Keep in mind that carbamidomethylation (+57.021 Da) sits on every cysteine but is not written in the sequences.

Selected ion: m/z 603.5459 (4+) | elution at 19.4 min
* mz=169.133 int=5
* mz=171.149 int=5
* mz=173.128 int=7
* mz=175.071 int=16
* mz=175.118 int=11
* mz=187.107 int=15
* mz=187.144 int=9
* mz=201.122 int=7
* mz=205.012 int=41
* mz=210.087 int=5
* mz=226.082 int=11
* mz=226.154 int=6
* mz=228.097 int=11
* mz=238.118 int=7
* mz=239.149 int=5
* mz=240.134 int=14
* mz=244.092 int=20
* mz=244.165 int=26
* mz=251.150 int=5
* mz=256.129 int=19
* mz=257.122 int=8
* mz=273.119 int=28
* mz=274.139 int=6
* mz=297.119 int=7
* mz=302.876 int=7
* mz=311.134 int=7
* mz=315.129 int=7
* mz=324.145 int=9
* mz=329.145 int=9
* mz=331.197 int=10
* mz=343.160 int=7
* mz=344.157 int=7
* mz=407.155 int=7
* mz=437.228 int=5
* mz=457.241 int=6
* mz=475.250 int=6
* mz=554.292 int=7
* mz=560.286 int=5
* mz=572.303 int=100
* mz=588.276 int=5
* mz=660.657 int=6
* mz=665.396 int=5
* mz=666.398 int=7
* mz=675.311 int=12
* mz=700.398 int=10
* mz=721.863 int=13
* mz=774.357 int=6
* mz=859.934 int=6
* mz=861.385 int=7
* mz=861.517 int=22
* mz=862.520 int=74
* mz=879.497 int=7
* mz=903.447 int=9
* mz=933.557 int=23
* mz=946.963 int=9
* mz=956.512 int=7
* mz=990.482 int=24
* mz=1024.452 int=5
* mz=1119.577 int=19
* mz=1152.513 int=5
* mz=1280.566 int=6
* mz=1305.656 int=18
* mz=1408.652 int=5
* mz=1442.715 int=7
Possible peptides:
- ASSSVSSSYLHWYQQKPGSSPK 0.99
Chemical formula: C107H159N29O35 | Theoretical neutral mass: 2410.1553 Da | Precursor error: -0.3 ppm | Share of listed intensity explained: 43% | Bond coverage: 13 of 21 | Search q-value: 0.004 | Residues the ladder does not order: A1-V5, Y9-L10, G18-S19, P21-K22
Identified fragments: 572.303 is y6, 244.165 is y2, 990.482 is y17^2, 256.129 is internal SSV-18, 1119.577 is y10, 1305.656 is y11, 721.863 is y12^2, 228.097 is b3-18, 700.398 is y7, 331.197 is y3, 329.145 is internal PGSS, 903.447 is y15^2, 946.963 is y16^2, 956.512 is y9, 1442.715 is y12, 554.292 is y6-18, 315.129 is b4-18, 226.154 is y2-18, 457.241 is y5-18, 660.657 is y17^3, 475.250 is y5, 859.934 is y14^2, 274.139 is internal SSV, 437.228 is internal LHW

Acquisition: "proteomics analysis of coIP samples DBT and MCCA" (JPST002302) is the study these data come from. The specimen is from Mus musculus. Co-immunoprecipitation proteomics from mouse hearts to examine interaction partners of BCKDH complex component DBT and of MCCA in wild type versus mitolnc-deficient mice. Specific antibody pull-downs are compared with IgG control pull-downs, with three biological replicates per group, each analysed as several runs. The sample: genotype: wild type; treatment: IgG control pull-down. Cleaved with trypsin. Recorded with HCD fragmentation (instrument: Q Exactive).